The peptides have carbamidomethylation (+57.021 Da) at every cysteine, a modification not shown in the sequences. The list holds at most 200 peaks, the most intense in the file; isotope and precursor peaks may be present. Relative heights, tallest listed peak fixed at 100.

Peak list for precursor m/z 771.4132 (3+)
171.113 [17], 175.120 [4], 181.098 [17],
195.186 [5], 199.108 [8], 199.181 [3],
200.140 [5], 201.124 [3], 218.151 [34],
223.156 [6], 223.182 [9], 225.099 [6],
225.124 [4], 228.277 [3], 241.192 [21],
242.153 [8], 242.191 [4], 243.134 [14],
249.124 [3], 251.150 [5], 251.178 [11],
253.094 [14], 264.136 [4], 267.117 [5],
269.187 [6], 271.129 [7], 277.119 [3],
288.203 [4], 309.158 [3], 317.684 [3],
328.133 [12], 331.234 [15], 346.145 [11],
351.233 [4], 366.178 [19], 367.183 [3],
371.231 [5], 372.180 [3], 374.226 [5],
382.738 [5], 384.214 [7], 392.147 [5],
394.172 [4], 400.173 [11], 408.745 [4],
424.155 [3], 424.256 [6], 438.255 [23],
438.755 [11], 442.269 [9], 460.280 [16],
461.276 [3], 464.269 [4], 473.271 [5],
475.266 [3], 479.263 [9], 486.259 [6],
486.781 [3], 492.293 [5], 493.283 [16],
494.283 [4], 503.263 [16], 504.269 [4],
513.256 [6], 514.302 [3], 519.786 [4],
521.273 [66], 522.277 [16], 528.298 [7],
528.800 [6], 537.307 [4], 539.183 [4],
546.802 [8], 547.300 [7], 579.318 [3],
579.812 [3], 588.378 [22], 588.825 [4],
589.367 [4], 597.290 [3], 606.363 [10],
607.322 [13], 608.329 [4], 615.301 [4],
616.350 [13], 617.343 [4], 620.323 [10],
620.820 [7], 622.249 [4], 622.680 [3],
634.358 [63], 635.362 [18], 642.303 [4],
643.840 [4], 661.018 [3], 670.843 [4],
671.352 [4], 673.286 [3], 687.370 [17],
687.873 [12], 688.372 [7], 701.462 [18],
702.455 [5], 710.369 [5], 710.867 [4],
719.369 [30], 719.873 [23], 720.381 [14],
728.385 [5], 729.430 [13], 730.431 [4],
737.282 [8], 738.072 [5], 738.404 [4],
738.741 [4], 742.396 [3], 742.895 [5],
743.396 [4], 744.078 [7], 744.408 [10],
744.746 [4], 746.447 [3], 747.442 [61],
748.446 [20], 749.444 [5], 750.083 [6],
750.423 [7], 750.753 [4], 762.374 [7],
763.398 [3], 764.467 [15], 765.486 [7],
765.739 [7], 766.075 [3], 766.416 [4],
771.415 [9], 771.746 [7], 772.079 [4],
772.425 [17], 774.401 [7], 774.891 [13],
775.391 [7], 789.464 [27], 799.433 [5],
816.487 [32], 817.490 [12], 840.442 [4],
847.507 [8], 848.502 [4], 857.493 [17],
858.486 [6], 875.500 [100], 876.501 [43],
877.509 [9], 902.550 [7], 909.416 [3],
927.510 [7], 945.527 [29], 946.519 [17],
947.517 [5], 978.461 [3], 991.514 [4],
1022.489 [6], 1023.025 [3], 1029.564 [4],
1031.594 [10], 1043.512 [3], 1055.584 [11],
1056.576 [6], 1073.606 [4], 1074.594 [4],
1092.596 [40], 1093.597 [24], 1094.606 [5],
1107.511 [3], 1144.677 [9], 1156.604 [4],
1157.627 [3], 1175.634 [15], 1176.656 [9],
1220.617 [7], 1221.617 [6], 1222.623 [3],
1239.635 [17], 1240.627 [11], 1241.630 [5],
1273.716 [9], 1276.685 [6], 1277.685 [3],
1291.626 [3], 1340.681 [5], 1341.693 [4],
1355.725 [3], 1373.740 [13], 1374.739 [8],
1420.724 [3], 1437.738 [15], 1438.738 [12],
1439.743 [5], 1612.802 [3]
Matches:
- (ac)-LLDHILQPTM(ox)FEDIKEIAK (confidence 85%)
Modifications: acetylation on the N-terminus and oxidation on M10
Formula: C105H170N24O32S
Matched intensity: 76%
Cleavages seen: 16 of 18
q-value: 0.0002
Ion assignments:
mz,ion
171.113,int. PT-CO
181.098,int. PT-H2O
199.108,int. PT
200.140,y_2-H2O
201.124,y_2-NH3
218.151,y_2
223.156,int. HI-CO
225.099,int. DH-CO
225.124,int. EI-H2O
241.192,a_2
242.153,int. LQ
243.134,int. EI
249.124,int. FE-CO
251.150,int. HI
251.178,b_2-H2O
253.094,int. DH
269.187,b_2
277.119,int. FE
317.684,b_5++
328.133,int. PTM(ox)-H2O
331.234,y_3
346.145,int. PTM(ox)
351.233,y_6++
366.178,int. LDH
367.183,int. LDH 13C
371.231,int. IKE
374.226,b_6++
384.214,b_3
392.147,int. FED
408.745,y_7++
424.155,int. M(ox)FE
438.255,b_7++
438.755,b_7++ 13C
442.269,y_4-H2O
460.280,y_4
464.269,y_8-H2O++
473.271,y_8++
479.263,int. LDHI
486.259,int. EDIK
486.781,b_8++
492.293,int. HILQ
493.283,a_4
494.283,a_4 13C
503.263,b_4-H2O
504.269,b_4-H2O 13C
521.273,b_4
522.277,b_4 13C
528.298,b_9-H2O++
528.800,b_9-H2O++ 13C
537.307,b_9++
539.183,int. M(ox)FED
546.802,y_9++
547.300,y_9++ 13C
588.378,y_5
606.363,a_5
616.350,b_5-H2O
620.323,y_10++
620.820,y_10++ 13C
634.358,b_5
635.362,b_5 13C
670.843,y_11++
687.370,y_12-CH4SO++
687.873,y_12-CH4SO++ 13C
688.372,y_12-CH4SO++ 13C2
701.462,y_6
710.369,y_12-H2O++
710.867,y_12-H2O++ 13C
719.369,y_12++
719.873,y_12++ 13C
720.381,y_12++ 13C2
729.430,b_6-H2O
730.431,b_6-H2O 13C
737.282,int. PTM(ox)FED
747.442,b_6
748.446,b_6 13C
749.444,b_6 13C2
750.083,prec-CH4SO+++
750.423,prec-CH4SO+++ 13C
750.753,prec-CH4SO+++ 13C2
765.739,prec-NH3+++
766.075,prec-NH3+++ 13C
766.416,prec-NH3+++ 13C2
771.415,prec+++
771.746,prec+++ 13C
772.079,prec+++ 13C2
774.401,y_13-H2O++
774.891,y_13-NH3++
775.391,y_13-NH3++ 13C
816.487,y_7
817.490,y_7 13C
847.507,a_7
857.493,b_7-H2O
858.486,b_7-NH3
875.500,b_7
876.501,b_7 13C
877.509,b_7 13C2
927.510,y_8-H2O
945.527,y_8
991.514,b_16++
1055.584,b_9-H2O
1073.606,b_9
1074.594,y_9-H2O
1092.596,y_9
1093.597,y_9 13C
1094.606,y_9 13C2
1175.634,y_10-CH4SO
1239.635,y_10
1276.685,y_11-CH4SO
1277.685,y_11-CH4SO 13C
1340.681,y_11
1341.693,y_11 13C
1373.740,y_12-CH4SO
1374.739,y_12-CH4SO 13C
1420.724,y_12-NH3
1437.738,y_12
1438.738,y_12 13C
1439.743,y_12 13C2

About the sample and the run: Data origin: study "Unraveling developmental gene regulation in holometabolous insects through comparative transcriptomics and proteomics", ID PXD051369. This sample is of Bombyx mori origin. Recorded for this sample: material: whole animal; time: pupa, day 3 post-pupation; stage: pupa. Protease for the digest: trypsin. Instrument: Orbitrap Exploris 480; fragmentation: HCD.